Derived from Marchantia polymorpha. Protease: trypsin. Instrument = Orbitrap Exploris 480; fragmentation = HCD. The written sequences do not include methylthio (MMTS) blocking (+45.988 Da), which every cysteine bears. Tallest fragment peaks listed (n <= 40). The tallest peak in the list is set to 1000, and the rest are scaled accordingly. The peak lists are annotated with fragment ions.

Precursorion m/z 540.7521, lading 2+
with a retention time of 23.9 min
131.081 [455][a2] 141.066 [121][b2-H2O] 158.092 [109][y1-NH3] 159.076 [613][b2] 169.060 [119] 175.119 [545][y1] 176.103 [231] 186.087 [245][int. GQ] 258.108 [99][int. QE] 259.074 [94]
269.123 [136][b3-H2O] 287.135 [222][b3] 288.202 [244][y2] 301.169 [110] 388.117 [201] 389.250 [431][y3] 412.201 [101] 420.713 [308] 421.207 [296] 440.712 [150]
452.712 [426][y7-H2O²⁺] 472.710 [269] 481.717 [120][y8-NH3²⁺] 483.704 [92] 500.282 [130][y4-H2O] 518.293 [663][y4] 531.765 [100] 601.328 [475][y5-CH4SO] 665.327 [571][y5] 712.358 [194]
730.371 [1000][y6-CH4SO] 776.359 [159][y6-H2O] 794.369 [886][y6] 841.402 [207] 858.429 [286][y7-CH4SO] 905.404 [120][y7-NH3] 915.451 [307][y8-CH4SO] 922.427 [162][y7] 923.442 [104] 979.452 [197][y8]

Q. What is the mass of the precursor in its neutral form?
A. Computed: 1079.490 Da. Method: (m/z − 1.00728) × 2.

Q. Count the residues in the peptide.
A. The peptide has 9 residues.

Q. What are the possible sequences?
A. TGQEM(ox)ETLR
Match confidence: 0.99

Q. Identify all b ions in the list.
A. b2 and b3.

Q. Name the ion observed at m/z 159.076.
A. Assignment for m/z 159.076: b2, i.e. the first 2 residues (TG), charge 1+.

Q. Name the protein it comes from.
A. Uncharacterized protein (AXG93_104s1000, A0A176WR11), residues 184 to 192.

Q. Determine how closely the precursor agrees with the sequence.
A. A theoretical m/z of 540.7531 puts the error at -1.9 ppm.